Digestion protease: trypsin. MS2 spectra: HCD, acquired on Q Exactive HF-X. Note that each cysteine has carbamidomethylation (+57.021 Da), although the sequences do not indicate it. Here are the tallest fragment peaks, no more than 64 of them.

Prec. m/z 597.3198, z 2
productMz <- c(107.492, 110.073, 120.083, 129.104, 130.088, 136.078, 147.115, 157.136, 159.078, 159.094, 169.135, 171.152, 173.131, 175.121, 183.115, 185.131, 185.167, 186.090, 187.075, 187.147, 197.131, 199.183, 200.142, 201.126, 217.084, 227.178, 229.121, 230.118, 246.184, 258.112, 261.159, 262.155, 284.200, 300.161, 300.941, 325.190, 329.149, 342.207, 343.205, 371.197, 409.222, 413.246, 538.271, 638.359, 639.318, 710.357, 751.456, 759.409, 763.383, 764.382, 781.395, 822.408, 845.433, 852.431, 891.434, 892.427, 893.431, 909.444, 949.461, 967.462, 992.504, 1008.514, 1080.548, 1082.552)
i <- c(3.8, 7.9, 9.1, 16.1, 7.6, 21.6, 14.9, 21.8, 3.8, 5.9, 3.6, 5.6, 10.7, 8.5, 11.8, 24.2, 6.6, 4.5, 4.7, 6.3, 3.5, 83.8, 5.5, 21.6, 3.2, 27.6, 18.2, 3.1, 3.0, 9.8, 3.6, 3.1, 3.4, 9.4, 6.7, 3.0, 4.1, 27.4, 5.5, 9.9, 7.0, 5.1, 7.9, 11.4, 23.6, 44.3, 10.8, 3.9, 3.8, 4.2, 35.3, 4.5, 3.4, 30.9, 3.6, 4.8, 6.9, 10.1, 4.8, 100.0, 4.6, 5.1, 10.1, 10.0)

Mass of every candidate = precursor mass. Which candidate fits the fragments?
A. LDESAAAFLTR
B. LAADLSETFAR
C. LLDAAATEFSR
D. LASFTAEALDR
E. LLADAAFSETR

Answer: C

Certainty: confident
Ions assigned:
120.083: Imm-F
159.078: DA-CO internal
175.121: y1
187.075: DA internal
199.183: a2
201.126: LD-CO internal
227.178: b2
229.121: LD internal
258.112: DAA internal
262.155: y2
300.161: LDA internal
329.149: DAAA internal
342.207: b3
371.197: LDAA internal
409.222: y3
413.246: b4
538.271: y4
638.359: b7-H2O
639.318: y5
710.357: y6
763.383: y7-H2O
781.395: y7
852.431: y8
967.462: y9
1080.548: y10